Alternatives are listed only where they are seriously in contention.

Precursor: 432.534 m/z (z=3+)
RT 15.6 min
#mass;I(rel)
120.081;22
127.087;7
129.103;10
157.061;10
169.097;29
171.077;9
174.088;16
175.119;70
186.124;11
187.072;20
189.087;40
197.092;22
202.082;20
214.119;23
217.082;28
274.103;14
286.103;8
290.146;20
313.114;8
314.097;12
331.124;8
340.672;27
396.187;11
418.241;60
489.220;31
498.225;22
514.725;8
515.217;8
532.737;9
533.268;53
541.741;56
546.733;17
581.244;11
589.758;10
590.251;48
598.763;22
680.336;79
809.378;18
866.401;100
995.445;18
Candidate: VNSEGEFDKDR 99%
PTMs: none
Share of listed intensity explained: 87%
Backbone bonds with an ion: 10 of 10
Neutral mass: 1294.580 Da
Ion assignments:
- 866.401: y7
- 680.336: y5
- 175.119: y1
- 418.241: y3
- 541.741: y9^2
- 533.268: y4
- 590.251: y10-NH3^2
- 189.087: internal SE-CO
- 489.220: y8-H2O^2
- 217.082: internal SE
- 340.672: y5^2
- 214.119: b2
- 598.763: y10^2
- 120.081: imm(F)
- 197.092: b2-NH3
- 498.225: y8^2
- 290.146: y2
- 202.082: internal NS
- 187.072: internal EG
- 995.445: y8
- 809.378: y6
- 174.088: internal NS-CO
- 274.103: internal SEG
- 396.187: y6-H2O^2
- 186.124: a2
- 589.758: y10-H2O^2
- 532.737: y9-H2O^2
- 313.114: internal NSE-H2O
- 331.124: internal NSE

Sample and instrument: Conditions of this sample: run type: standard. The fragmentation method was HCD. Material: synthetic peptides.